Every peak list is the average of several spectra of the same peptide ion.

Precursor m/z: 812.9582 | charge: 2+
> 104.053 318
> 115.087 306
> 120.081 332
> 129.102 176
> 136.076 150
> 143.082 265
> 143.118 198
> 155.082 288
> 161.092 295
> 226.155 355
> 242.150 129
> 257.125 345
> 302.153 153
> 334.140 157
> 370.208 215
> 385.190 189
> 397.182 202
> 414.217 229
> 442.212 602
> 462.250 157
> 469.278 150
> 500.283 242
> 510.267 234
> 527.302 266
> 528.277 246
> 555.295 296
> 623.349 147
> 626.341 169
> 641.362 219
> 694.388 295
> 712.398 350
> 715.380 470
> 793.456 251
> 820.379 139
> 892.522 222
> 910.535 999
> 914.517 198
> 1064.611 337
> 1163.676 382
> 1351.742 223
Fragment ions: M immonium (104.053); y2-H2O (143.082); int PG (155.082); y2 (161.092); int GIA (242.150); int MGI (302.153); int PGVM (385.190); b6-H2O (397.182); int PGVMG (442.212); a7 (500.283); b7-H2O (510.267); b7 (528.277); int PGVMGI (555.295); b8-H2O (623.349); b8 (641.362); b9-H2O (694.388); b9 (712.398); y8 (715.380); b10-H2O (793.456); b11-H2O (892.522); b11 (910.535); b13 (1064.611); b14 (1163.676); b16 (1351.742)
Rank 1: SGVGGGILAVVPGVMGIAA - 90%
Mods: none; Elemental formula: C72H125N19O21S; Calculated mass: 1623.9018 Da; Species: Escherichia coli; Order not shown by the fragments: S1-I7, P12-G13, M15-G16

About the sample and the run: Taxon: Escherichia coli. The peptide ions were fragmented by HCD.